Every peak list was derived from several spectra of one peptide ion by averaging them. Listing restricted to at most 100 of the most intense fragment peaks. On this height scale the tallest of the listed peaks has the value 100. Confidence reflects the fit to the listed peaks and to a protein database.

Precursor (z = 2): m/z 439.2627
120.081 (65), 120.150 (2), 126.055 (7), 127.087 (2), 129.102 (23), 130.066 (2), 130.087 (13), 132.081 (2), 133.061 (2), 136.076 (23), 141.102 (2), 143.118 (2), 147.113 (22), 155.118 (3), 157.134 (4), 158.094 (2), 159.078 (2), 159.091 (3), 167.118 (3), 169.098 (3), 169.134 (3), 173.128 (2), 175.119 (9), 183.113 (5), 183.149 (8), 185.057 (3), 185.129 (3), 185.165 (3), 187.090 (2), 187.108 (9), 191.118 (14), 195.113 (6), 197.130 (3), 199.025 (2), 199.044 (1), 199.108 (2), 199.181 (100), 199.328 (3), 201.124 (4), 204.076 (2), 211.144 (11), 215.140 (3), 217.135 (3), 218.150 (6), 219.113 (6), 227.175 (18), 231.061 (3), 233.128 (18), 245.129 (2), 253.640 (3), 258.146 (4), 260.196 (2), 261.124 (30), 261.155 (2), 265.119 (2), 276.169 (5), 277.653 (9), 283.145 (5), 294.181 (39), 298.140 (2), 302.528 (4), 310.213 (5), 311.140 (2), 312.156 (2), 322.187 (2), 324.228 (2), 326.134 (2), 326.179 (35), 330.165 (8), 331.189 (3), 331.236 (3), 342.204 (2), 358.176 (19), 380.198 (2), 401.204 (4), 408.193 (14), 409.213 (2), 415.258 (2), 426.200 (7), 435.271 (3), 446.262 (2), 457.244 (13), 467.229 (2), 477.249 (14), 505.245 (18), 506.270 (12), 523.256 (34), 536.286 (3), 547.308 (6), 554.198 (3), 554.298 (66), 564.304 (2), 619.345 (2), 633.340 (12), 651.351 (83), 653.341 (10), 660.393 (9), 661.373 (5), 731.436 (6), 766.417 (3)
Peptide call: LLPPYFK 0.98
Mods: none
Intensity explained: 67%
Stretches of unproven order: none
Fragment ions: 120.081 immonium F; 129.102 y1-H2O; 130.087 y1-NH3; 136.076 immonium Y; 147.113 y1; 167.118 int(PP-CO); 183.149 int(LP-CO); 195.113 int(PP); 199.181 a2; 211.144 int(LP); 227.175 b2; 233.128 int(PY-CO); 261.124 int(PY); 276.169 y2-H2O; 277.653 y4 2+; 283.145 int(YF-CO); 294.181 y2; 311.140 int(YF); 324.228 b3; 326.179 y5 2+; 358.176 int(PPY); 408.193 int(PYF); 457.244 y3; 505.245 int(PPYF); 536.286 y4-H2O; 554.298 y4; 651.351 y5

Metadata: Material from Escherichia coli was analysed. Ion dissociation was performed by HCD.